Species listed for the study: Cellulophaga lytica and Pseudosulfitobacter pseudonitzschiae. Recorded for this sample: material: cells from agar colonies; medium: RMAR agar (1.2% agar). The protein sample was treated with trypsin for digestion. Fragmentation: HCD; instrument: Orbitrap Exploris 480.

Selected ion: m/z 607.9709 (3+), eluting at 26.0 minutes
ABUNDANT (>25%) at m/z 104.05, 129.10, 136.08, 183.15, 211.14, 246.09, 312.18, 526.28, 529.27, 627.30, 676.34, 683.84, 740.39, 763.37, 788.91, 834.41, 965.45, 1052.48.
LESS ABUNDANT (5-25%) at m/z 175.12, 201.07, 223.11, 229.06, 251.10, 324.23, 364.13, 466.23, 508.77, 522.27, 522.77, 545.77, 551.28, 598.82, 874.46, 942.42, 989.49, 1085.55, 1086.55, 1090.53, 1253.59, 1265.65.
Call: MNPLLYTDGYKVDHR
Match probability: 99%
Modifications: none
Chemical formula: C81H124N22O24S
Monoisotopic mass: 1820.8880 Da
Mass error: +1.6 ppm
Cleavages seen: 10 of 14
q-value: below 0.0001
Protein: Nicotinamide phosphoribosyltransferase (Celly_1696, F0RAW4)
Position in protein: 1-15
Organism: Cellulophaga lytica
Residues whose order the peaks leave open: M1-N2, G9-K11, V12-D13
Peak assignments: M immonium at 104.05, Y immonium at 136.08, y1 at 175.12, PL-CO internal at 183.15, PL internal at 211.14, b2-NH3 at 229.06, b2 at 246.09, y2 at 312.18, PLL internal at 324.23, y4 at 526.28, y9++ at 545.77, y10++ at 627.30, y11++ at 683.84, y12++ at 740.39, y13++ at 788.91, y7 at 874.46, y8 at 989.49, y9 at 1090.53, y10 at 1253.59